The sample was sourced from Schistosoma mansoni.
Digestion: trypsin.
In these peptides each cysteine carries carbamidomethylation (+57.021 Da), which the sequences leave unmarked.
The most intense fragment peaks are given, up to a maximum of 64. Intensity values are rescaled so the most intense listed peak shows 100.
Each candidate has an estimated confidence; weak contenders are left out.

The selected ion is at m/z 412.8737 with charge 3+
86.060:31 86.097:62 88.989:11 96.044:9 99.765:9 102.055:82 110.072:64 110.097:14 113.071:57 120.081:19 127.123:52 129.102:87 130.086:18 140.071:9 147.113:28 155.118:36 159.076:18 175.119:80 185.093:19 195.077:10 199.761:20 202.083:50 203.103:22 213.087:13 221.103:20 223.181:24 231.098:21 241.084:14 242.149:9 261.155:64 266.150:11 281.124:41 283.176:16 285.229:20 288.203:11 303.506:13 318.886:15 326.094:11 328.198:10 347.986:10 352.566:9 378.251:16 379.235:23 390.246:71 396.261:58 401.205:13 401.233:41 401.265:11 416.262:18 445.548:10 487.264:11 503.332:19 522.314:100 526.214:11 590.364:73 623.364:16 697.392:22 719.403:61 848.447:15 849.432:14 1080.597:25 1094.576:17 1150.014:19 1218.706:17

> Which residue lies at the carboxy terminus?
It is arginine (R).

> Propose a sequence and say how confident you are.
1. GTETEESLSKR, 0.99

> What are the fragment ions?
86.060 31 ?
86.097 62 imm L/I
88.989 11 ?
96.044 9 ?
99.765 9 ?
102.055 82 imm E
110.072 64 ?
110.097 14 ?
113.071 57 ?
120.081 19 ?
127.123 52 ?
129.102 87 ?
130.086 18 ?
140.071 9 ?
147.113 28 ?
155.118 36 ?
159.076 18 b2
175.119 80 y1
185.093 19 ?
195.077 10 ?
199.761 20 ?
202.083 50 ?
203.103 22 ?
213.087 13 ?
221.103 20 ?
223.181 24 ?
231.098 21 ?
241.084 14 ?
242.149 9 ?
261.155 64 ?
266.150 11 ?
281.124 41 ?
283.176 16 ?
285.229 20 ?
288.203 11 ?
303.506 13 ?
318.886 15 ?
326.094 11 ?
328.198 10 ?
347.986 10 ?
352.566 9 ?
378.251 16 ?
379.235 23 ?
390.246 71 y3
396.261 58 ?
401.205 13 ?
401.233 41 ?
401.265 11 ?
416.262 18 ?
445.548 10 ?
487.264 11 ?
503.332 19 y4
522.314 100 ?
526.214 11 ?
590.364 73 y5
623.364 16 ?
697.392 22 ?
719.403 61 y6
848.447 15 y7
849.432 14 ?
1080.597 25 ?
1094.576 17 ?
1150.014 19 ?
1218.706 17 ?

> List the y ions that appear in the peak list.
y1, y3, y4, y5, y6 and y7.

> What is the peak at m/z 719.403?
The annotation at m/z 719.403 is y6, which stands for the last 6 residues (ESLSKR), charge 1+.

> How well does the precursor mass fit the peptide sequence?
Theory gives m/z 412.8737; the error is then -0.1 ppm.